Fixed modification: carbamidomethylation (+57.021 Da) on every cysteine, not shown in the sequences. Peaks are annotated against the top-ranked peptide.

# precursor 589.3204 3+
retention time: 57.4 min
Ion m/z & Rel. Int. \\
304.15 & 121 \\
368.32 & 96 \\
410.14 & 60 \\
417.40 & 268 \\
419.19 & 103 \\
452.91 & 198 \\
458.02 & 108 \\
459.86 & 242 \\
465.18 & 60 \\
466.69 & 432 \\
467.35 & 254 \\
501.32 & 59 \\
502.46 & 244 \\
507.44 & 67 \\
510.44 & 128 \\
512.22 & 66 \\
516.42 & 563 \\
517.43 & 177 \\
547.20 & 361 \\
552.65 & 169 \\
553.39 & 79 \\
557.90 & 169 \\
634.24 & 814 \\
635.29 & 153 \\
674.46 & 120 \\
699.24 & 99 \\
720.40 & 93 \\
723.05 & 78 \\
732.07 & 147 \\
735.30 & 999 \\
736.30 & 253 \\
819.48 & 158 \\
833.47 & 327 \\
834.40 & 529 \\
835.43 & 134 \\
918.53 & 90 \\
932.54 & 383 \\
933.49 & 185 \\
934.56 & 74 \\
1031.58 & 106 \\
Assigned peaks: 304.15 is y2 +ER; 419.19 is y3 +D; 547.20 is y4 +Q; 634.24 is y5 +S; 735.30 is y6 +T; 368.32 is y6^2; 834.40 is y7 +V; 467.35 is y8^2 +V; 552.65 is y10^2 +GI; 465.18 is b4; 720.40 is b7 +PTG; 833.47 is b8 +I; 417.40 is b8^2; 932.54 is b9 +V; 466.69 is b9^2; 1031.58 is b10 +V; 516.42 is b10^2; 674.46 is b13^2 +TSQ; 732.07 is b14^2 +D; 507.44 is b10-H2O^2; 557.90 is b11-H2O^2; 723.05 is b14-H2O^2; 635.29 is y5 M+1; 736.30 is y6 M+1; 835.43 is y7 M+1
Best candidate: ITHIPTGIVVTSQDER - 99%
Mods: none; Formula: C76H128N22O26; Precursor mass error: +1.3 ppm; Matched intensity: 78%; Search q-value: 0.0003; Protein's organism: Mesomycoplasma hyopneumoniae; Neutral mass: 1764.939 Da; Order not shown by the fragments: I1-I4, P5-T6, E15-R16

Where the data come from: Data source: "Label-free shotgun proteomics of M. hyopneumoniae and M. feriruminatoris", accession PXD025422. The study's record names Mesomycoplasma hyopneumoniae 232 and Mycoplasma feriruminatoris. Experimental condition: strain: 232; material: cells; medium: Hayflick medium without glucose with 0.5% sodium pyruvate; time: 48 h growth. Digestion was done with trypsin. The fragmentation method was CID, and the measurements were made on LTQ Orbitrap Velos. MS2 resolution: low (0.5 m/z tolerance).